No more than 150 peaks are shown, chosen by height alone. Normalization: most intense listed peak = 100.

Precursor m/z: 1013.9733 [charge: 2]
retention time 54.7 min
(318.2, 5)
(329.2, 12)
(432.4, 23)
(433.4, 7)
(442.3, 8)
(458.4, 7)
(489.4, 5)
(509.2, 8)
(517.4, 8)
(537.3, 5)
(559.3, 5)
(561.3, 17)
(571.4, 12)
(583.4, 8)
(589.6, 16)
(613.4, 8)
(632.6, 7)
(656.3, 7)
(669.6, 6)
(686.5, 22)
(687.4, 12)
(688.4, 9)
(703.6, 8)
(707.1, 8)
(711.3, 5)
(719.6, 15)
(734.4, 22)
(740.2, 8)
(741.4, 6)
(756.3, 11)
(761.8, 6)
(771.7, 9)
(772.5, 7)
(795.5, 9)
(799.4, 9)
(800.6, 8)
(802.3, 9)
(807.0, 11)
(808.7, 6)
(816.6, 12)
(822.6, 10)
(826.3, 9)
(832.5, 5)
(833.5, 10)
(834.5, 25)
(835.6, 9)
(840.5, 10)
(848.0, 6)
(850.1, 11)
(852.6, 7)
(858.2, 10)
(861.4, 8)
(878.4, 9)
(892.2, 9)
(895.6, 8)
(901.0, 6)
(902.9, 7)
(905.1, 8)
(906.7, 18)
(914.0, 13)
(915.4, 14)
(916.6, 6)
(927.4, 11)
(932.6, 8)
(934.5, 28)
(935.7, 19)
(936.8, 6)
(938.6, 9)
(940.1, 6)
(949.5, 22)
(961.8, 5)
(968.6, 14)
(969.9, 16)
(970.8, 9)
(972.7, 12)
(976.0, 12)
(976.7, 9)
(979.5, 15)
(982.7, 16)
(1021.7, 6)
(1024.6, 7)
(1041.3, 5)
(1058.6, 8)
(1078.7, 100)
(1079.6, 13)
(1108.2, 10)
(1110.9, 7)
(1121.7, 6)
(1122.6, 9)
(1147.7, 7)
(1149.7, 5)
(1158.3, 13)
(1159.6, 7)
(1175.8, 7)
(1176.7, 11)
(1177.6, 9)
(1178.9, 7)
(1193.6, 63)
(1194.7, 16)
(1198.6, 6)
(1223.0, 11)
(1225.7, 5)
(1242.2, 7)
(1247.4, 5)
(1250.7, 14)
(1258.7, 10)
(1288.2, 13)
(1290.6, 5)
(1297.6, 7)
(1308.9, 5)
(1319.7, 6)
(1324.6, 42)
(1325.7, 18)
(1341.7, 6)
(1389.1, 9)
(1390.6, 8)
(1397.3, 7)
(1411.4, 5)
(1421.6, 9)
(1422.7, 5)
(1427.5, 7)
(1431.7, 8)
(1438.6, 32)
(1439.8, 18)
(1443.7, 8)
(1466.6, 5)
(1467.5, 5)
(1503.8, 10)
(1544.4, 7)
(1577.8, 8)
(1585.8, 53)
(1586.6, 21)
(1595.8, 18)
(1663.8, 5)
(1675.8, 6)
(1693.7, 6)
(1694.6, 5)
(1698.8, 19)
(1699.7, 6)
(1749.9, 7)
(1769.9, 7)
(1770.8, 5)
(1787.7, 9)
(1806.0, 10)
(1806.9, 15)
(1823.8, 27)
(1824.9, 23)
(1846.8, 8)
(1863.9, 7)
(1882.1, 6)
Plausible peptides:
1. SQLLFNMDGSTNSAEDIGK (secure, 99%)
Modifications: none
Explained intensity: 44%
Bond coverage: 12 of 18
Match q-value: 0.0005
Peaks accounted for:
329.2 b3
432.4 y4
433.4 y4 M+1
442.3 b4
561.3 y5
571.4 b5-H2O
589.6 b5
703.6 b6
833.5 y8
834.5 b7
835.6 b7 M+1
850.1 y16 2+
906.7 y17 2+
932.6 b8-NH3
934.5 y9
935.7 y9 M+1
949.5 b8
1078.7 y11
1079.6 y11 M+1
1193.6 y12
1290.6 b12-H2O
1324.6 y13
1325.7 y13 M+1
1438.6 y14
1439.8 y14 M+1
1466.6 b14
1467.5 b14 M+1
1577.8 b15-H2O
1585.8 y15
1586.6 y15 M+1
1595.8 b15
1698.8 y16
1699.7 y16 M+1
1806.9 b17-NH3
1823.8 b17
1824.9 b17 M+1
1863.9 b18-NH3

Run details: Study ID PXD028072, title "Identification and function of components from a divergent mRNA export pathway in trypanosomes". The analysed material came from Trypanosoma cruzi Dm28c. Conditions of this sample: strain: Dm28c; genotype: wild type. Digestion of the proteins employed trypsin. Spectra from LTQ Orbitrap XL ETD. Fragments were measured at unit resolution, so match them within 0.5 m/z.